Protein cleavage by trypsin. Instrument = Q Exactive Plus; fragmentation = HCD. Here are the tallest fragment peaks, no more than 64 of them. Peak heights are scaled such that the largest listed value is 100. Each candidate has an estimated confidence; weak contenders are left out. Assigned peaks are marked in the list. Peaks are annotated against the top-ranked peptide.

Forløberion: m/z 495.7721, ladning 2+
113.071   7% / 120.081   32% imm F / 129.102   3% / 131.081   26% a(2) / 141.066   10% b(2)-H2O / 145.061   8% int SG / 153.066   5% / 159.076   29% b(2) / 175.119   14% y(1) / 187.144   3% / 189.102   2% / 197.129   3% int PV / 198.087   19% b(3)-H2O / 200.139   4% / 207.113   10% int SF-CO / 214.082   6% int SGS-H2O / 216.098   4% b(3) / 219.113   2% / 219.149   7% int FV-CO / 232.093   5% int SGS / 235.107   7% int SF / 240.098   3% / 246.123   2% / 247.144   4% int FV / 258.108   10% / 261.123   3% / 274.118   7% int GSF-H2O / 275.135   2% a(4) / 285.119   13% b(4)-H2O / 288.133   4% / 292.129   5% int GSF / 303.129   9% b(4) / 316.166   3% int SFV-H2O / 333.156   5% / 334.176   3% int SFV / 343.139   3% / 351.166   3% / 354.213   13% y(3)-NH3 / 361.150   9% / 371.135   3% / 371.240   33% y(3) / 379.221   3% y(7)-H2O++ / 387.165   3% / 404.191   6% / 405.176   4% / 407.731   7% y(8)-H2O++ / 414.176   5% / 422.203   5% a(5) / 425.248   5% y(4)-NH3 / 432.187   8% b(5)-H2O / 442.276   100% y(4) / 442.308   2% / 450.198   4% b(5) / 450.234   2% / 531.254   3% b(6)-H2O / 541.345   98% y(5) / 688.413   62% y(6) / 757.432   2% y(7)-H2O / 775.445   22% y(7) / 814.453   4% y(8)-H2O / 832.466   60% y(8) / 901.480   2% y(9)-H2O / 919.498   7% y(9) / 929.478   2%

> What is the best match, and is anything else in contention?
ASGSFVAPVR
Confidence: 99%
Other contenders: none close

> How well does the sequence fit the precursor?
Error in ppm: +0.2 (calculated m/z 495.7720).

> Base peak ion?
The ion observed at m/z 442.276 is y(4). It represents the last 4 residues (APVR), charge 1+.

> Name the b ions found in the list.
b2, b3, b4 and b5.

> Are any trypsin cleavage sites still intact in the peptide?
The peptide contains none.